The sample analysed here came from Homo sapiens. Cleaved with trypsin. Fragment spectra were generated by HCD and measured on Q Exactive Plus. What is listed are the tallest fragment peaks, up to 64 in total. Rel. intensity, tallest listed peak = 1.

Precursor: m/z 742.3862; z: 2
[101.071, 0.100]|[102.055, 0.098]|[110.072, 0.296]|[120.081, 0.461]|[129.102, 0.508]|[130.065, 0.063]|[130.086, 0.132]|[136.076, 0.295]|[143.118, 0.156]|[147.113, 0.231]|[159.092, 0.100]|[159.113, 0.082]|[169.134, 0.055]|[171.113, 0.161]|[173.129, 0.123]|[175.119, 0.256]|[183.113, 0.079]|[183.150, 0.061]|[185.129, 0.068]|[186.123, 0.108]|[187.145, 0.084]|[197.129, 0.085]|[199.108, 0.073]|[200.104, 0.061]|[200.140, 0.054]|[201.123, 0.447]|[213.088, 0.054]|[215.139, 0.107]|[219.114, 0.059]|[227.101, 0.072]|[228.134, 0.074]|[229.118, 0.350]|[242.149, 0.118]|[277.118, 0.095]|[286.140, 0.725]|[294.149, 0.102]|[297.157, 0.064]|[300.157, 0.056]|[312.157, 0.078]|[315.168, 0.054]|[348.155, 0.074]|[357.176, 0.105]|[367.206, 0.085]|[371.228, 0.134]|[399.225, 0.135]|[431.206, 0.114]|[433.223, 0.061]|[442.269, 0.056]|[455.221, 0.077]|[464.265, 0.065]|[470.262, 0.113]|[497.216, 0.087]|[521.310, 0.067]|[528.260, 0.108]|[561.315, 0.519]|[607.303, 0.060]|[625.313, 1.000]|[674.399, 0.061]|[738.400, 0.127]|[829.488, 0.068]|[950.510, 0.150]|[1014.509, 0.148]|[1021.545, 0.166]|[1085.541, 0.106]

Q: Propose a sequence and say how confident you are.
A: DLGLAFEIPPHM(ox)K - 99%

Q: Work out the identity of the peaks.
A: 102.055: imm(E), 110.072: imm(H), 120.081: imm(F), 129.102: y1-H2O, 130.086: y1-NH3, 143.118: int(LG-CO), 147.113: y1, 171.113: int(LG), 185.129: int(LA), 201.123: a2, 219.114: int(AF), 229.118: b2, 242.149: int(GLA), 277.118: y2-NH3, 286.140: b3, 294.149: y2, 348.155: int(AFE), 367.206: y3-CH4SO, 371.228: a4, 399.225: b4, 431.206: y3, 442.269: a5, 464.265: y4-CH4SO, 470.262: b5, 528.260: y4, 561.315: y5-CH4SO, 625.313: y5, 674.399: y6-CH4SO, 738.400: y6, 950.510: y8-CH4SO, 1014.509: y8, 1021.545: y9-CH4SO, 1085.541: y9

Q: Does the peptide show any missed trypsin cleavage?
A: No, none.

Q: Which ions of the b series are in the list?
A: b2, b3, b4 and b5.

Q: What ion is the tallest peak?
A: At m/z 625.313: y5, corresponding to the last 5 residues (PPHMK), charge 1+.

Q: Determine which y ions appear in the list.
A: y1, y2, y3, y4, y5, y6, y8 and y9.